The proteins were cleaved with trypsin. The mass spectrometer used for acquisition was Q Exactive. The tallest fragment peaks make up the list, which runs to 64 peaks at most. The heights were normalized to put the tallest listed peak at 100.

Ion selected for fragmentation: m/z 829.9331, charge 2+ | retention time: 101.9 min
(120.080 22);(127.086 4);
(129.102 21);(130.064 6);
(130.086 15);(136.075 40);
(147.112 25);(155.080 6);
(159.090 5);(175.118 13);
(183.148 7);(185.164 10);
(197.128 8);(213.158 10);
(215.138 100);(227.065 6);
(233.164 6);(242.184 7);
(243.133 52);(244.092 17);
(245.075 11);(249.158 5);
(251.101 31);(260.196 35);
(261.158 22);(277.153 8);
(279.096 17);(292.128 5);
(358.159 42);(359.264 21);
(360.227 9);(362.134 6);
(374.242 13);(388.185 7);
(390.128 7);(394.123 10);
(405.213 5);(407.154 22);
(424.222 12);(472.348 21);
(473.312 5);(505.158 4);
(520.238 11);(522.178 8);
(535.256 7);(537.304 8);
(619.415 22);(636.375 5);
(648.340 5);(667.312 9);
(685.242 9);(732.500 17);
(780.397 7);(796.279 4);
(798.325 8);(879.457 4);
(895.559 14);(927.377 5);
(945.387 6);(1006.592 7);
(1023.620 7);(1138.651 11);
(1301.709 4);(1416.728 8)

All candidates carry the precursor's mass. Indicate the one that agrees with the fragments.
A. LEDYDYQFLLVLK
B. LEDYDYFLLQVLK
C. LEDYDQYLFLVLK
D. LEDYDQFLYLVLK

C: LEDYDQYLFLVLK. Totals of matched b and y ions: 12 for A, 9 for B, 14 for C and 11 for D.

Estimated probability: 0.99
Marked peaks: 120.080 [F immonium]; 129.102 [y1-H2O]; 130.086 [y1-NH3]; 136.075 [Y immonium]; 147.112 [y1]; 185.164 [internal LV-CO]; 213.158 [internal LV]; 215.138 [a2]; 227.065 [internal ED-H2O]; 233.164 [internal LF-CO]; 242.184 [y2-H2O]; 243.133 [b2]; 244.092 [internal DQ]; 245.075 [internal ED]; 249.158 [internal YL-CO]; 251.101 [internal DY-CO]; 260.196 [y2]; 261.158 [internal LF]; 277.153 [internal YL]; 279.096 [internal DY]; 292.128 [internal QY]; 358.159 [b3]; 359.264 [y3]; 360.227 [internal FLV]; 374.242 [internal LFL]; 394.123 [internal DYD]; 405.213 [internal QYL]; 407.154 [internal YDQ]; 424.222 [internal YLF]; 472.348 [y4]; 473.312 [internal LFLV]; 520.238 [internal DQYL]; 522.178 [internal DYDQ]; 537.304 [internal YLFL]; 619.415 [y5]; 732.500 [y6]; 895.559 [y7]; 927.377 [b7]; 1006.592 [y8-NH3]; 1023.620 [y8]; 1138.651 [y9]; 1301.709 [y10]; 1416.728 [y11]